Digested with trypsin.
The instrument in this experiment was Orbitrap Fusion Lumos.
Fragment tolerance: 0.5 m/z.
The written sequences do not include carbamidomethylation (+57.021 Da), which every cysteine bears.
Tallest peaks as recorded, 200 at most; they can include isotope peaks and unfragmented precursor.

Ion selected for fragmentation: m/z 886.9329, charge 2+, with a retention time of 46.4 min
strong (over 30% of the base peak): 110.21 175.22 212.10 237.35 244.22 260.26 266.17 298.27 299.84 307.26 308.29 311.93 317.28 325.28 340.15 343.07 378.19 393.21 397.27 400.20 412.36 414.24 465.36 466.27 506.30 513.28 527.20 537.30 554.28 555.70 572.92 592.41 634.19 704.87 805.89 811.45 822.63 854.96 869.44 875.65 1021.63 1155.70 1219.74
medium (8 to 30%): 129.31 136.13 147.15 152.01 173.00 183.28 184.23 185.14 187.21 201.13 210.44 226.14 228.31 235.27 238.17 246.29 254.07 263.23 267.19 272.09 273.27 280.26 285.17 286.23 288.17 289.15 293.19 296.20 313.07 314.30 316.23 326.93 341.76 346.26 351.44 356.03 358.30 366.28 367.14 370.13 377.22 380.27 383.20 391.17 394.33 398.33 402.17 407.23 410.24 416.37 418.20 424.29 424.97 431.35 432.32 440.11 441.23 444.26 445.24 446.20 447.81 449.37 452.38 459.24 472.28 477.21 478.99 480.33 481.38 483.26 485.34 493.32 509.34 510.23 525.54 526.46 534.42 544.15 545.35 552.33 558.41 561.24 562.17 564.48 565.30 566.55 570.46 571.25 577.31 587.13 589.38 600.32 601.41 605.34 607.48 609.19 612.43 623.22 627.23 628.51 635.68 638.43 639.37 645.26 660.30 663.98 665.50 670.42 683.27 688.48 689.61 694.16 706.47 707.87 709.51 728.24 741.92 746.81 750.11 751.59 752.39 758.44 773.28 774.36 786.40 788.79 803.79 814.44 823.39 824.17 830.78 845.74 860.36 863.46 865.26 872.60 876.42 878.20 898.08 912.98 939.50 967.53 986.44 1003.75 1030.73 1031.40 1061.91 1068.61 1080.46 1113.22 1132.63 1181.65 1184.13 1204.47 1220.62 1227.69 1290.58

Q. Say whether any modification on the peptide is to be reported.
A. Yes. Reportable: oxidation on M13.

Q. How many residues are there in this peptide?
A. Peptide length = 16 residues.

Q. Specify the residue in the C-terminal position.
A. Residue: arginine (R).

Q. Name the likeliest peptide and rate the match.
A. NPLSAASEQPLSM(+15.99)QQR (confidence 0.99)

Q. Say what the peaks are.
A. 308.29 b3-NH3, 875.65 y7, 307.26 b3-H2O, 465.36 b5-H2O, 212.10 b2, 325.28 b3, 412.36 b4, 175.22 y1, 554.28 b6, 537.30 b6-NH3, 1219.74 y10, 483.26 b5, 1290.58 y11, 878.20 precursor-H2O^2, 1220.62 y10+i, 665.50 y5, 1132.63 y9, 431.35 y3